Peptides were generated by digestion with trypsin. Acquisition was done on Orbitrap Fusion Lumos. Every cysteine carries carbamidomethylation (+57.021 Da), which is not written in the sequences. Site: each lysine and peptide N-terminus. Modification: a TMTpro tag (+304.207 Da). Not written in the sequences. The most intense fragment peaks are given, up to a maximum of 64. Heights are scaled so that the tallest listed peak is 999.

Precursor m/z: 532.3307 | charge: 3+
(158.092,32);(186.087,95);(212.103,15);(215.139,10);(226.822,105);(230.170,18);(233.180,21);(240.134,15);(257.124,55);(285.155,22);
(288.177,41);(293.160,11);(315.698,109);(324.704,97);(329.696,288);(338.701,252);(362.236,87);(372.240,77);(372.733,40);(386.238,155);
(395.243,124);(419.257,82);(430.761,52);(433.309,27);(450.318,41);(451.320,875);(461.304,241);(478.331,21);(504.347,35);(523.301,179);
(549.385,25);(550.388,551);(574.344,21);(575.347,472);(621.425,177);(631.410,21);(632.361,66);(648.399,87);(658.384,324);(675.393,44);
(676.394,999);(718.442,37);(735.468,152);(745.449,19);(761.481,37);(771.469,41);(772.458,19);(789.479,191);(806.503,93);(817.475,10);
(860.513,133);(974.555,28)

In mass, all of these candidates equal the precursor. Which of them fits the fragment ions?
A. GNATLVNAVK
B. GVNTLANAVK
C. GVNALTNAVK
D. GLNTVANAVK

Option: B; peptide: GVNTLANAVK.

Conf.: high, 99%
Labelled peaks:
b4: 676.394
y1: 451.320
y2: 550.388
b3: 575.347
b4-H2O: 658.384
b2: 461.304
b5: 789.479
y3: 621.425
y4: 735.468
b6: 860.513
y5-NH3^2: 395.243
int. AN: 186.087
y5: 806.503
b1: 362.236
a4: 648.399
int. ANA: 257.124
b5-H2O: 771.469
y4-NH3: 718.442
a5: 761.481
int. AN-CO: 158.092
b7: 974.555
a2: 433.309
int. NAV: 285.155
b5-NH3: 772.458
int. TL: 215.139